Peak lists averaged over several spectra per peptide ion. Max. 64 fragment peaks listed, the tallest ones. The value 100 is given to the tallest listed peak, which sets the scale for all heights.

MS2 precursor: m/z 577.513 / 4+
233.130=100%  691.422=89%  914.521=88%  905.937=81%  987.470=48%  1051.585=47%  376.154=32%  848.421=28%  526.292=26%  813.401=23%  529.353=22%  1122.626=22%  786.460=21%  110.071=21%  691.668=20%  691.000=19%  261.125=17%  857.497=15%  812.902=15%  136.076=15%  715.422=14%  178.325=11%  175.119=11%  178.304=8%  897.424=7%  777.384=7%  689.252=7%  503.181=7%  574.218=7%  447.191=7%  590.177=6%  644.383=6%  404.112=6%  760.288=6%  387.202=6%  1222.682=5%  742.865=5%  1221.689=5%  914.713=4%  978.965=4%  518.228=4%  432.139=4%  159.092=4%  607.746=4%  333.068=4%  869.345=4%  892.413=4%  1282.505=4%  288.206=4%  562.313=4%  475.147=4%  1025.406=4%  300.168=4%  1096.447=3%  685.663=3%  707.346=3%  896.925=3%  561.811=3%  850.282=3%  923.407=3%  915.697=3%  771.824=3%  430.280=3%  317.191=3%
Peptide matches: {"M[Oxidation]SPYDAACAGCVAHGAAADVLAAR": 0.95}
Modifications: oxidation on M1
Molecular formula: C95H151N29O32S3
Matched intensity: 41%
Backbone bonds with an ion: 13 of 23
Order not shown by the fragments: M1-S2, P3-C11
Annotation: 110.07: immonium H; 136.08: immonium Y; 175.12: y1; 300.17: y3-NH3; 317.19: y3; 376.15: int. PYD; 430.28: y4; 447.19: int. PYDA; 518.23: int. PYDAA; 526.29: y11^2; 529.35: y5; 561.81: y12^2; 562.31: y12^2 isotope; 644.38: y6; 691.67: y22^3; 715.42: y7; 786.46: y8; 857.50: y9; 914.52: y10; 1051.59: y11; 1122.63: y12; 1221.69: y13; 1222.68: y13 isotope

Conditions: The sample under study is from Escherichia coli. MS/MS fragmentation: HCD.